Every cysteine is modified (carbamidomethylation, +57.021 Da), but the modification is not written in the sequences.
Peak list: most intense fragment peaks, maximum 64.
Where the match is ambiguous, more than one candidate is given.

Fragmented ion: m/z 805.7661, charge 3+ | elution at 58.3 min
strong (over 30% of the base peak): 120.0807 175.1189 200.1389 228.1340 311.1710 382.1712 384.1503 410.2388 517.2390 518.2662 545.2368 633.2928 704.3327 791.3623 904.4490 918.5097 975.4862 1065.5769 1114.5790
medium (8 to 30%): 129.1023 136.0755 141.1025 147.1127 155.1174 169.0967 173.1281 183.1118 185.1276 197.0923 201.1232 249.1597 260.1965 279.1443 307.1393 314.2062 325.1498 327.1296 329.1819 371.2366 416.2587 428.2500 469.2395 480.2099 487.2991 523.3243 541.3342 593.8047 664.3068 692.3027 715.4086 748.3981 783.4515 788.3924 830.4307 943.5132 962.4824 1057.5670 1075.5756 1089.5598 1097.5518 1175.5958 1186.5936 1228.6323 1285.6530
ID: NITVLLEPTTSASLALSADSQQR, probability 99%
Modifications: none | Formula: C102H175N29O38 | Precursor error: +4.6 ppm | Share of listed intensity explained: 51% | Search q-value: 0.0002
Fragment ions:
  173.1281 int TV-28
  175.1189 y1
  183.1118 int TV-18
  185.1276 int LA
  200.1389 a2
  201.1232 int TV
  228.1340 b2
  311.1710 b3-18
  314.2062 int ITV
  329.1819 b3
  410.2388 b4-18
  428.2500 b4
  518.2662 y4
  523.3243 b5-18
  541.3342 b5
  633.2928 y5
  704.3327 y6
  783.4515 b7
  791.3623 y7
  904.4490 y8
  975.4862 y9
  1065.5769 b10-17
  1175.5958 y11
  1228.6323 y12-18

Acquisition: The peptides come from proteins digested with trypsin. How were the spectra acquired? On Q Exactive, using HCD.